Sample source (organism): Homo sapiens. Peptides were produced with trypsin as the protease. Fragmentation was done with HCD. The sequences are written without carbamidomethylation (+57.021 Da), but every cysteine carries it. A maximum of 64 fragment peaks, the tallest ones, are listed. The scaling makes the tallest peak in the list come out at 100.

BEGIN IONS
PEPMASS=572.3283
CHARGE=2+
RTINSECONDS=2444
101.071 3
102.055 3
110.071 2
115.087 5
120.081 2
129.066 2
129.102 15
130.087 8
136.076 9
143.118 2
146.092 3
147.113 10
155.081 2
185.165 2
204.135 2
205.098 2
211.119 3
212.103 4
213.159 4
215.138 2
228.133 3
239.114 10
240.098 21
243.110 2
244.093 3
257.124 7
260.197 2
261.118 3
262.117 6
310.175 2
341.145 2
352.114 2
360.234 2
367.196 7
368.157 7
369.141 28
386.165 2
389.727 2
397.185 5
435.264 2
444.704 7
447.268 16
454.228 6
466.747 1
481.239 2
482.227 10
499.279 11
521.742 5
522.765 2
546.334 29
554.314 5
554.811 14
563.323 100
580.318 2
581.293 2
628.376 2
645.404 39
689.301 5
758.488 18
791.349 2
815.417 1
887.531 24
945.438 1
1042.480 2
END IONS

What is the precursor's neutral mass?
Applying (m/z − 1.00728) × 2 yields 1142.642 Da.

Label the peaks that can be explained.
147.113 y(1), 204.135 y(2), 360.234 y(3), 447.268 y(4), 546.334 y(5), 645.404 y(6), 758.488 y(7), 887.531 y(8), 257.124 b(2), 386.165 b(3), 499.279 b(9)^2+, 129.102 y(1)-18, 130.087 y(1)-17, 628.376 y(6)-17, 435.264 y(8)-18^2+, 239.114 b(2)-18, 240.098 b(2)-17, 368.157 b(3)-18, 369.141 b(3)-17, 481.239 b(4)-18, 482.227 b(4)-17, 581.293 b(5)-17, 101.071 a(1), 563.323 precursor-18^2+, 185.165 int IV-28, 213.159 int IV, 102.055 E immonium

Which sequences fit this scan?
1) QQEIVVSRGK - 0.99

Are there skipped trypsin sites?
Missed cleavage count: 1; located after R8.